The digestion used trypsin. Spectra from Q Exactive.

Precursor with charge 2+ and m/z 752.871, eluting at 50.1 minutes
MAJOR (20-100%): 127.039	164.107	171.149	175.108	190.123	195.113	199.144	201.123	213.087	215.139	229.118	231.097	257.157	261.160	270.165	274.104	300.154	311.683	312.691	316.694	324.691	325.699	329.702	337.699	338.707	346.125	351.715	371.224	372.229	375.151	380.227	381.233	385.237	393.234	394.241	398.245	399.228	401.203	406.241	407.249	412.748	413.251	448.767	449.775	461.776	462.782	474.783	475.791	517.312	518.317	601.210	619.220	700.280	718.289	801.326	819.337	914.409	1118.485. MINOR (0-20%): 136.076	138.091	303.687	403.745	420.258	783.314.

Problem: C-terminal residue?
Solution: G, that is, glycine.

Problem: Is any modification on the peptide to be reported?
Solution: No, none.

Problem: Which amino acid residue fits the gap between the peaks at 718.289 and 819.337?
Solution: Peak-to-peak difference 101.048; matches threonine (T), residue mass 101.048.

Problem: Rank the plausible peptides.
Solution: SGETEDVTIADIVVG
Match confidence: firm, 99%

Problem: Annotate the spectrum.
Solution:
175.108 → y2
801.326 → b8-H2O
718.289 → b7
300.154 → internal IAD
619.220 → b6
700.280 → b7-H2O
914.409 → b9-H2O
601.210 → b6-H2O
819.337 → b8
274.104 → b3
346.125 → internal TED
401.203 → internal TIAD
1118.485 → b11
375.151 → b4

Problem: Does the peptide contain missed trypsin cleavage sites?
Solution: Zero.

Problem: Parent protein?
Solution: Enolase (ENO, Q9HDT3, Alternaria alternata), residues 377 to 391; number of other genes with the same peptide: 1.